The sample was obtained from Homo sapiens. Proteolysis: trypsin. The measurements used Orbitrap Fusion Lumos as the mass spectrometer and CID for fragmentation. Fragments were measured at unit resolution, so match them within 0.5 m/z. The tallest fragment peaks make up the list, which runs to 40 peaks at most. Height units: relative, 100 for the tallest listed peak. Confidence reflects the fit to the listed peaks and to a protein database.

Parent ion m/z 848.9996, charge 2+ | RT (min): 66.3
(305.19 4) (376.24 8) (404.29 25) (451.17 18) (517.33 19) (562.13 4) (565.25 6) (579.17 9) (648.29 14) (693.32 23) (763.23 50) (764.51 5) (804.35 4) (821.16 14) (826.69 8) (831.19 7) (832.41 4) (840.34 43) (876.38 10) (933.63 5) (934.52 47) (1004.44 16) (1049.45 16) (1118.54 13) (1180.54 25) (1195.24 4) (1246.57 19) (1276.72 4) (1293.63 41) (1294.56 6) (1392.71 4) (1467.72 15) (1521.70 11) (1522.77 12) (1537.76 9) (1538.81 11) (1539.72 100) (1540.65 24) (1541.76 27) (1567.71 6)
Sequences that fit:
1. (+304.21)-VLMDLQNQK(+304.21) (99%)
Modifications: a TMTpro tag on the N-terminus and a TMTpro tag on K9 | Calculated mass: 1695.9839 Da | Bonds covered: 8 of 8 | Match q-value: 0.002 | Protein: Dystrophin (DMD, P11532) | Location: 448-456 | Precursor neutral mass: 1695.985 Da
Matched peaks:
  376.24 a1
  404.29 b1
  451.17 y1
  517.33 b2
  562.13 y2-NH3
  579.17 y2
  648.29 b3
  693.32 y3
  763.23 b4
  804.35 y4-NH3
  876.38 b5
  934.52 y5
  1004.44 b6
  1049.45 y6
  1118.54 b7
  1180.54 y7
  1246.57 b8
  1276.72 y8-NH3
  1293.63 y8
  1294.56 y8 M+1